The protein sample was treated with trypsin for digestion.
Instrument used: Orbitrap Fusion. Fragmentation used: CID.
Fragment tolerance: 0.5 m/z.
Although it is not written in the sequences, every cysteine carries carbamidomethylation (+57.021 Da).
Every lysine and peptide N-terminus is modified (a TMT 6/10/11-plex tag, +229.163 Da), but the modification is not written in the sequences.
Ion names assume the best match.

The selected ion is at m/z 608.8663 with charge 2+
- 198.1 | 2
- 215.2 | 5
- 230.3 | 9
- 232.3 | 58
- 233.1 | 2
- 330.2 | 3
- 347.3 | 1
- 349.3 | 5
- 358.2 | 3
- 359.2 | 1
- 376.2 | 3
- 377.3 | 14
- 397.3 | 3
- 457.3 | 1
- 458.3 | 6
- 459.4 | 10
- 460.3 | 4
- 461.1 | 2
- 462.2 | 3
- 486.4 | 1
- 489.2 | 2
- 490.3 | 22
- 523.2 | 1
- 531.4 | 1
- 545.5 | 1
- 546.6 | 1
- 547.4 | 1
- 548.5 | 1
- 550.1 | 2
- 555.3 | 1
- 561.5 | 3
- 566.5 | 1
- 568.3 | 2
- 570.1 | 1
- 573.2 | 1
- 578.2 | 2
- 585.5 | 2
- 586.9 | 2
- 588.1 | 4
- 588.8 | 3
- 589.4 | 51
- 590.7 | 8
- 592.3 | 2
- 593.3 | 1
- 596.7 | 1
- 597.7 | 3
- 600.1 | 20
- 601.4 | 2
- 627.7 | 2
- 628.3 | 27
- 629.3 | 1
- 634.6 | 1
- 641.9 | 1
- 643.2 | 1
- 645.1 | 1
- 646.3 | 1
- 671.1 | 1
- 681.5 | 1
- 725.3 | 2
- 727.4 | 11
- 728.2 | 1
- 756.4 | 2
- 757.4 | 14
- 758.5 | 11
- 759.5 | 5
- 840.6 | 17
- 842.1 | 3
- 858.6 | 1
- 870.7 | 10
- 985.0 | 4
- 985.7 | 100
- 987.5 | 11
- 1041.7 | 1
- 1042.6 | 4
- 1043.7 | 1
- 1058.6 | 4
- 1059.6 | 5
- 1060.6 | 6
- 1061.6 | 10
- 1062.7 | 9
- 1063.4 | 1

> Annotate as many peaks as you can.
y2: 232.3
y6: 628.3
y7: 727.4
y8: 840.6
b1: 377.3
b2: 490.3
b3: 589.4
b5: 757.4
b6: 870.7
b7: 985.7
b8: 1042.6
y2-NH3: 215.2
y3-NH3: 330.2
a1: 349.3
a2: 462.2
a3: 561.5
precursor-H2O(2+): 600.1
y6+i: 629.3
y7+i: 728.2
b8+i: 1043.7

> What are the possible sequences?
FLVPALDGR, probability 99%

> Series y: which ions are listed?
y2, y6, y7 and y8.